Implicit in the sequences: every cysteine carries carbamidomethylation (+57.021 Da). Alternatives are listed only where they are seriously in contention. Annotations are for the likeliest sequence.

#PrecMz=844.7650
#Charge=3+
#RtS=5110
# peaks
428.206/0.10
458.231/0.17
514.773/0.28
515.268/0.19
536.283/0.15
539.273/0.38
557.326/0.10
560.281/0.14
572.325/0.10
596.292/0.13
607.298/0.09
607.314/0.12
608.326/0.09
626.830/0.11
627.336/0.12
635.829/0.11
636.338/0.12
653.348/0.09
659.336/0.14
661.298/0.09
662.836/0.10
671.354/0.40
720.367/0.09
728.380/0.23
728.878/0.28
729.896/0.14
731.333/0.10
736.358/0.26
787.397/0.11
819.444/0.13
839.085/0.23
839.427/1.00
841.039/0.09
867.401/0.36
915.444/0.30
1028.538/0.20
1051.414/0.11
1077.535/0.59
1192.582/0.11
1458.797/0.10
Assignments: 536.283 [y5], 607.314 [y6], 736.358 [y7], 867.401 [y8], 1077.535 [y10], 539.273 [y10(2+)], 596.292 [y11(2+)], 659.336 [b6], 787.397 [b7], 915.444 [b8], 458.231 [b8(2+)], 1028.538 [b9], 514.773 [b9(2+)], 635.829 [b11(2+)], 671.354 [b12(2+)], 728.380 [b13(2+)], 626.830 [b11-H2O(2+)], 662.836 [b12-NH3(2+)], 839.085 [parent-NH3(3+)], 627.336 [b11-H2O(2+) isotope], 728.878 [b13(2+) isotope]
Sequences that fit:
#1 KNSSIEQQILEANPIMEAFGNAK - 0.99
Formula: C109H178N30O37S; Theoretical neutral mass: 2531.2690 Da; Explained intensity: 62%; Bonds covered: 11 of 22; Stretches of unproven order: K1-E6, L10-E11, P14-I15, F19-K23

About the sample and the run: Sample species: Adineta vaga. Enzyme used for proteolysis: trypsin. Instrument | timsTOF Pro.